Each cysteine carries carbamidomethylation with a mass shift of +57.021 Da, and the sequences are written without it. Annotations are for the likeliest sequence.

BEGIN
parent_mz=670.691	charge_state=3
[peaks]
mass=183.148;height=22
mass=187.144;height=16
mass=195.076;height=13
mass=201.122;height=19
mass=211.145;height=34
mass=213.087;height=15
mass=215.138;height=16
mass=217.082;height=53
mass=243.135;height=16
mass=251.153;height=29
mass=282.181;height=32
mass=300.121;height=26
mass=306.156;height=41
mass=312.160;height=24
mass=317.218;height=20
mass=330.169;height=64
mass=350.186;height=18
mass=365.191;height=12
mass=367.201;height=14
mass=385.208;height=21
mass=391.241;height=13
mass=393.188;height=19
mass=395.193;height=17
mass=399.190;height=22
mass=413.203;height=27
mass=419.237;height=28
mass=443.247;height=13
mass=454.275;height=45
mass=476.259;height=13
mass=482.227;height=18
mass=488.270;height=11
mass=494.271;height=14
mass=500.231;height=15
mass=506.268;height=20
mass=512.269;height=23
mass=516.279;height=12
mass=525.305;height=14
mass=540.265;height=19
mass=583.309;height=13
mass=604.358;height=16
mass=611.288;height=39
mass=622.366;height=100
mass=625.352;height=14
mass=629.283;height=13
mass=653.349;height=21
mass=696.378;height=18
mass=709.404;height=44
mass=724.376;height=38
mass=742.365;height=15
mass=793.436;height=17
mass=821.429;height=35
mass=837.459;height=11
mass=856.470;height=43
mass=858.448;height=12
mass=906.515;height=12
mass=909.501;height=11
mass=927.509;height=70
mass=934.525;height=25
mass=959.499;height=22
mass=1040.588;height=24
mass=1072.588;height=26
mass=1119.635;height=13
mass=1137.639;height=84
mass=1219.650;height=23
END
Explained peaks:
mz,ion
213.087,b2-H2O
282.181,internal PLA
300.121,b3-H2O
306.156,internal PAH
317.218,y3
393.188,internal SPAH
413.203,b4-H2O
419.237,internal PAHL
443.247,internal LSEL
454.275,y4
476.259,internal PAHLG
500.231,b5-H2O
516.279,internal PLAFS
525.305,y5
622.366,y6
629.283,b6-H2O
709.404,y7
742.365,b7-H2O
856.470,y8
909.501,y9-H2O
927.509,y9
1040.588,y10
1119.635,y11-H2O
1137.639,y11
Proposed peptides:
1) ETSLSELLPLAFSPAHLGK [secure, 99%]
Mods: none
Molecular formula: C92H148N22O28
Share of listed intensity explained: 46%
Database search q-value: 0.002
Source protein: Cytidine deaminase (zgc:103586, A0A671UIU3)
Taxon: Sparus aurata
Measured neutral mass: 2009.051 Da
Order taken from the database: E1-L8, L17-K19

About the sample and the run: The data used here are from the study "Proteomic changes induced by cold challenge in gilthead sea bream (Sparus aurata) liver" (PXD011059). The specimen is from Sparus aurata. The sample: material: liver (pool of three fish); time: t1 (end of 4-week cooling to 11 °C); medium: experimental feed formulation; setting: recirculating aquaculture system tanks; extract: urea/thiourea/CHAPS protein extract, filter-aided tryptic digest. Proteins were proteolysed with trypsin. The mass spectrometer was Q-Tof Ultima.